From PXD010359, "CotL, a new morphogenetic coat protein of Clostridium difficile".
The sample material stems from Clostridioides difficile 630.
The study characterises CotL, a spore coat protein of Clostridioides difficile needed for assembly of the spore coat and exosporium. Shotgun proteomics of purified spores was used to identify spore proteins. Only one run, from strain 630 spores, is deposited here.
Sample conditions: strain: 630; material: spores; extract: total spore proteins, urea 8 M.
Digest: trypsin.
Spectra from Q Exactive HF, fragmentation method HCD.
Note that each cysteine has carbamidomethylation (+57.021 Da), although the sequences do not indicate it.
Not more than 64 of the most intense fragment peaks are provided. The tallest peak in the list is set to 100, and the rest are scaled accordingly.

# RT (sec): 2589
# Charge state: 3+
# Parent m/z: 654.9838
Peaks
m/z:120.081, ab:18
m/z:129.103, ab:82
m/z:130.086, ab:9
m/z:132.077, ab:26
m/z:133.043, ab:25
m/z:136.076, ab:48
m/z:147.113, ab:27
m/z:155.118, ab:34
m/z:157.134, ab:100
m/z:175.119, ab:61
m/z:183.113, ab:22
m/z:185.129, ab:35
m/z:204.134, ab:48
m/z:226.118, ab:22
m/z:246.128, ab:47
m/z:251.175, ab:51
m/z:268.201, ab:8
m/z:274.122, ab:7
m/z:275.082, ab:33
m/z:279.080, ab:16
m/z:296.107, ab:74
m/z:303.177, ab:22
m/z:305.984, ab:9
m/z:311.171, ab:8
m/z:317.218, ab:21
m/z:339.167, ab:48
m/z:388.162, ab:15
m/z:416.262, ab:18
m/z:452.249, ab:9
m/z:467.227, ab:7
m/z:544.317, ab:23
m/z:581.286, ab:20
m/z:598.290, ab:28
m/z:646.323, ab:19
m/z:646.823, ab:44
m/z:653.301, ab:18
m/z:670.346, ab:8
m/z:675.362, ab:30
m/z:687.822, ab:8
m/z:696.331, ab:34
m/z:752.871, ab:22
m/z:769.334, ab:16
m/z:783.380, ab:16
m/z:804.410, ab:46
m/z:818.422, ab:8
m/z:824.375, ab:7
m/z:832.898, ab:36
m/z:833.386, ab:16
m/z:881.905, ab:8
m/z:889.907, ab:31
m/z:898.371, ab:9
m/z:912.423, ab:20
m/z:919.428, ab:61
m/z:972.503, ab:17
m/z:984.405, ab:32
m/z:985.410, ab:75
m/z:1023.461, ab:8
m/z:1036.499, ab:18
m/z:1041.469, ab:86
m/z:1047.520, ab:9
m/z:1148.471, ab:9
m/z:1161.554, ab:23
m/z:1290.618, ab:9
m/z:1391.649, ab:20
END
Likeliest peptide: ALNCLTENKDEMQIQR (99%)
Mods: only the fixed ones | Error: -0.2 ppm | Share of listed intensity explained: 37% | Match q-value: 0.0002 | Organism: Clostridioides difficile | Order not fixed by the main ion series: A1-L2
Labelled peaks: C(cam) immonium = 133.04 | a2 = 157.13 | y1 = 175.12 | b2 = 185.13 | y2 = 303.18 | internal LNC = 388.16 | y3 = 416.26 | y4 = 544.32 | y9^2 = 581.29 | y5 = 675.36 | y11-NH3^2 = 687.82 | y11^2 = 696.33 | y12^2 = 752.87 | y6 = 804.41 | y13-NH3^2 = 824.38 | y13^2 = 832.90 | y14^2 = 889.91 | y7 = 919.43 | y8 = 1047.52 | y9 = 1161.55 | y10 = 1290.62 | y11 = 1391.65